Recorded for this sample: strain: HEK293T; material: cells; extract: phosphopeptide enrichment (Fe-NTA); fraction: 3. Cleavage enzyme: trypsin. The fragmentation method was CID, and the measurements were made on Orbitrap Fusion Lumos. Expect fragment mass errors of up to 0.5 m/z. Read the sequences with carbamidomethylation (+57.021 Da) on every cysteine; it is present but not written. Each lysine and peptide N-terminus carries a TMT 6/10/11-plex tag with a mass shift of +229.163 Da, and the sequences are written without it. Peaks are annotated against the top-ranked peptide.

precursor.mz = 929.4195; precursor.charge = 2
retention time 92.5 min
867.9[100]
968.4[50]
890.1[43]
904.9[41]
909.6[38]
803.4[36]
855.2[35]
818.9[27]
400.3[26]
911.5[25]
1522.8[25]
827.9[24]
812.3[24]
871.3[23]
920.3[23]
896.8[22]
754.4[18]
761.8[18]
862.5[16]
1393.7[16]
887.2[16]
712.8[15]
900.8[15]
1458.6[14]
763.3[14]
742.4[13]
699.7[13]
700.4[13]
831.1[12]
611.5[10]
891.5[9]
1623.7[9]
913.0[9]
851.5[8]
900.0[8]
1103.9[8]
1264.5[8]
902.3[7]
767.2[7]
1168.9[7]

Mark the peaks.
- 890.1: y(7)
- 1458.6: y(12)
- 400.3: b(2)
- 611.5: b(4)
- 742.4: b(5)
- 855.2: b(6)
- 968.4: b(7)
- 1264.5: b(9)
- 1393.7: b(10)
- 1522.8: b(11)
- 1623.7: b(12)
- 920.3: parent-H2O++

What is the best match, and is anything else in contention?
GIPNMLLS[Phospho]EEETES (0.99)

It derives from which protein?
Multifunctional methyltransferase subunit TRM112-like protein (TRMT112, Q9UI30), residues 112 to 125.

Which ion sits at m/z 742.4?
The signal at m/z 742.4 corresponds to b(5), namely the first 5 residues (GIPNM), charge 1+.

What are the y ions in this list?
y7 and y12.

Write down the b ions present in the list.
b2, b4, b5, b6, b7, b9, b10, b11 and b12.